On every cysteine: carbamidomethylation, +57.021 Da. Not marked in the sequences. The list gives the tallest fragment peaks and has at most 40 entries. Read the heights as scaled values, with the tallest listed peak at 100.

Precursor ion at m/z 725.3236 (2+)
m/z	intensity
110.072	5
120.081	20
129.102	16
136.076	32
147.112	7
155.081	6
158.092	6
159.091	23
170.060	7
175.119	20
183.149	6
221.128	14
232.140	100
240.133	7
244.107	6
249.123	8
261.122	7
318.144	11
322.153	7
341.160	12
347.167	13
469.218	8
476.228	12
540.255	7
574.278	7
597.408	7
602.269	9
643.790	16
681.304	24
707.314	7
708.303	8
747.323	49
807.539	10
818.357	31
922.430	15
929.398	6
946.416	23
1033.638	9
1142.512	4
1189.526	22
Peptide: YPGWQAPWCER - 0.99
Elemental formula: C67H88N18O17S | Monoisotopic mass: 1448.6296 Da | Error: +2.1 ppm | Cleavages seen: 7 of 10 | Precursor neutral mass: 1448.633 Da
Matched peaks: y1 at 175.119 | y5 at 747.323 | y6 at 818.357 | y7 at 946.416 | y9 at 1189.526 | y10^2+ at 643.790 | b2 at 261.122 | b3 at 318.144 | y1-NH3 at 158.092 | y7-NH3 at 929.398 | int(PG) at 155.081 | int(GW) at 244.107 | int(PGW) at 341.160 | int(PGWQ) at 469.218 | int(PGWQA) at 540.255 | imm(Y) at 136.076 | imm(W) at 159.091

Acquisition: Species of origin: Homo sapiens. Recorded for this sample: material: urine; clinical group: healthy; extract: protein fraction (ultrafiltration retentate, digested); fraction: fraction 6; method: LC-MS/MS, Q Exactive. Peptide fragmentation: HCD.